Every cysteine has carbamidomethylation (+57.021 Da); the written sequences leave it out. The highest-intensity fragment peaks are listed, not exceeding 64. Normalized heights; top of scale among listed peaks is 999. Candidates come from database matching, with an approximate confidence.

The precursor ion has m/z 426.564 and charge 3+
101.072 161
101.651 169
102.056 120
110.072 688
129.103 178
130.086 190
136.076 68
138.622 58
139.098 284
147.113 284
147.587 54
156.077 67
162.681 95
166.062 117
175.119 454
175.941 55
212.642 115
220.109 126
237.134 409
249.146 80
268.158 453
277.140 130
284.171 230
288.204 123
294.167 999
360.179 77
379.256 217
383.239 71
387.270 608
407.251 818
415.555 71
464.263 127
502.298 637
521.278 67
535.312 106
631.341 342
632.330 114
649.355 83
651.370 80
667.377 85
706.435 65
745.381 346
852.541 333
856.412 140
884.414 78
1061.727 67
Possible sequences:
* VHGGIM(+15.99)GNIVHK [99%]
Modified residues: oxidation on M6; Formula: C55H92N18O15S; Bond coverage: 5 of 11; Precursor neutral mass: 1276.670 Da; Order not fixed by the main ion series: V1-H2, G3-I5, M6-I9
Matched peaks: 110.072 [Imm-H], 237.134 [b2], 147.113 [y1], 284.171 [y2], 130.086 [y1-NH3], 129.103 [y1-H2O], 464.263 [b5], 383.239 [y3], 521.278 [y10++]

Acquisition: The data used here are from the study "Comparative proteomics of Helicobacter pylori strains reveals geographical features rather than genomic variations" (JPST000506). Experimental condition: organism: Helicobacter pylori. The proteins underwent trypsin digestion.